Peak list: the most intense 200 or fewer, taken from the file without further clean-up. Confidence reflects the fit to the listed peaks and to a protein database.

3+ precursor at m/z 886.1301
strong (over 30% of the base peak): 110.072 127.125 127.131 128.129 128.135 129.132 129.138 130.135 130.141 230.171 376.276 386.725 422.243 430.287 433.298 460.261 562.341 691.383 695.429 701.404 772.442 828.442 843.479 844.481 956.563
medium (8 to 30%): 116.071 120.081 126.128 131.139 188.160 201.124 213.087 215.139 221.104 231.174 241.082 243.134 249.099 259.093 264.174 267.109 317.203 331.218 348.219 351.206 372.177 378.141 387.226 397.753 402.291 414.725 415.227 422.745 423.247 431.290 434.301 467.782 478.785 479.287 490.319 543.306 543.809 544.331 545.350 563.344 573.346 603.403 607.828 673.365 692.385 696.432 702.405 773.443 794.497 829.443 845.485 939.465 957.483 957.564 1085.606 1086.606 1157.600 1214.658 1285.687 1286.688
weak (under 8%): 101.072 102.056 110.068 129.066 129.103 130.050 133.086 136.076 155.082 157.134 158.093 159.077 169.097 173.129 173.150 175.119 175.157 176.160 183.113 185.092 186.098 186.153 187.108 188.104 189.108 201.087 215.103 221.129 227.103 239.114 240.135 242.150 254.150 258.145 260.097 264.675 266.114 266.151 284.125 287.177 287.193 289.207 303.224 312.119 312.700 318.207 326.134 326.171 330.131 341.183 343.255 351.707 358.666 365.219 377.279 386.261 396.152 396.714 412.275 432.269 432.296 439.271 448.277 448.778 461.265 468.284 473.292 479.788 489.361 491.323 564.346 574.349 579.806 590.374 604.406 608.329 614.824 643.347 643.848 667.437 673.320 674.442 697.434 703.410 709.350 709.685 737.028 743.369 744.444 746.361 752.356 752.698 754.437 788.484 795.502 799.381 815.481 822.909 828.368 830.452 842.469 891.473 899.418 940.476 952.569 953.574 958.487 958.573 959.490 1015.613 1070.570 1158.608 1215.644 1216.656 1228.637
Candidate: [TMT6plex]-SE[Methyl]LQAALEEAE[Methyl]ASLEHEEGK[TMT6plex]
Reliability: 90%
Molecular formula: C108[13C]8H188N26[15N]2O42 | Calculated mass: 2655.3645 Da | Matched intensity: 65% | Order taken from the database: none
Assigned peaks:
mz,ion
101.072,imm Q
102.056,imm E
110.072,imm H
126.128,reporter ion
127.125,reporter ion
127.131,reporter ion
128.129,reporter ion
128.135,reporter ion
129.132,reporter ion
129.138,reporter ion
130.135,reporter ion
130.141,reporter ion
131.139,reporter ion
159.077,internal AS
173.129,internal SL-CO
183.113,internal SL-H2O
187.108,internal AE[Methyl]-CO
201.087,internal EA
201.124,internal SL
215.103,internal AE[Methyl]
215.139,internal LE-CO
230.171,intact tag
231.174,intact tag+i
239.114,internal EH-CO
241.082,internal EE-H2O
242.150,internal LQ
243.134,internal LE
249.099,internal EH-H2O
259.093,internal EE
260.097,internal EE+i
267.109,internal EH
289.207,a1
312.119,internal EEA-H2O
317.203,b1
318.207,b1+i
330.131,internal EEA
372.177,internal LEE
376.276,y1
377.279,y1+i
378.141,internal EHE-H2O
396.152,internal EHE
414.725,y5(2+)
415.227,y5(2+)+i
432.269,a2
433.298,y2
434.301,y2+i
460.261,b2
461.265,b2+i
544.331,y3-H2O
545.350,a3
562.341,y3
563.344,y3+i
564.346,y3+2i
573.346,b3
574.349,b3+i
614.824,y9(2+)
691.383,y4
692.385,y4+i
701.404,b4
702.405,b4+i
703.410,b4+2i
744.444,a5
754.437,b5-H2O
772.442,b5
773.443,b5+i
815.481,a6
828.442,y5
829.443,y5+i
830.452,y5+2i
843.479,b6
844.481,b6+i
845.485,b6+2i
956.563,b7
957.483,y6
957.564,b7+i
958.487,y6+i
958.573,b7+2i
959.490,y6+2i
1070.570,y7
1085.606,b8
1086.606,b8+i
1157.600,y8
1158.608,y8+i
1214.658,b9
1228.637,y9
1285.687,b10
1286.688,b10+i

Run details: The material is from Mus musculus. Recorded for this sample: strain: C57BL/6 background; material: tibialis anterior muscle; health: mixed: healthy and Duchenne muscular dystrophy models; time: 16 weeks of age; multiplexed genotypes: wild type, mdx, mdx52 (3 mice each); fraction: IEF fraction 41. Enzyme: trypsin. Acquisition: HCD on Q Exactive.